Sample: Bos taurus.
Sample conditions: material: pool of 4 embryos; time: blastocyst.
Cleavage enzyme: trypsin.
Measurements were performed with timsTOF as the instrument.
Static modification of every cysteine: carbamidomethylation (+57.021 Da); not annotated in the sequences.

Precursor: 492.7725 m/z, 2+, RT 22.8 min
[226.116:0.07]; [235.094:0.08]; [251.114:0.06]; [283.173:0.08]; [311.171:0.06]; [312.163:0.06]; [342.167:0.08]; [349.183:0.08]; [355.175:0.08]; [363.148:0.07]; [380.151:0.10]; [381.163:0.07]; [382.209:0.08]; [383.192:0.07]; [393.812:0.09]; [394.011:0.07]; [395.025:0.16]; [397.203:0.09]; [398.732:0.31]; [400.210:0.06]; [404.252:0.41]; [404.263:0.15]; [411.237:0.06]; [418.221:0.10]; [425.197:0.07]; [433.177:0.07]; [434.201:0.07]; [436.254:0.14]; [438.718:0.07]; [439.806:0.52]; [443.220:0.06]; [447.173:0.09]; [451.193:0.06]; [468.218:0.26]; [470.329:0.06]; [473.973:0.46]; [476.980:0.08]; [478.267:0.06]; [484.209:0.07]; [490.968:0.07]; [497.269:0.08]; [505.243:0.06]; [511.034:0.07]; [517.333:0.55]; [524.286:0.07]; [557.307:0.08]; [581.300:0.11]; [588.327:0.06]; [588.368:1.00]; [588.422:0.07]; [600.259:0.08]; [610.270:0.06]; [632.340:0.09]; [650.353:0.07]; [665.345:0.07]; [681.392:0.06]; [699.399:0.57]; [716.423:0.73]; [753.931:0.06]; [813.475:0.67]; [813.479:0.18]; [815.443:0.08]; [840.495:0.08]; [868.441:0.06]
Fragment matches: 404.252 y4+ | 517.333 y5+ | 588.368 y6+ | 716.423 y7+ | 813.479 y8+ | 468.218 b6+ | 581.300 b7+ | 699.399 y7-NH3+ | 398.732 y8-NH3++ | 251.114 b4-H2O+ | 380.151 b5-NH3+ | 451.193 b6-NH3+ | 226.116 internal PQ | 497.269 internal PQAIS
Potential peptides:
* GGGPQAISIGK - 0.99
PTMs: none; Formula: C42H73N13O14; Backbone bonds with an ion: 5 of 10; Residues whose order the peaks leave open: S8-K11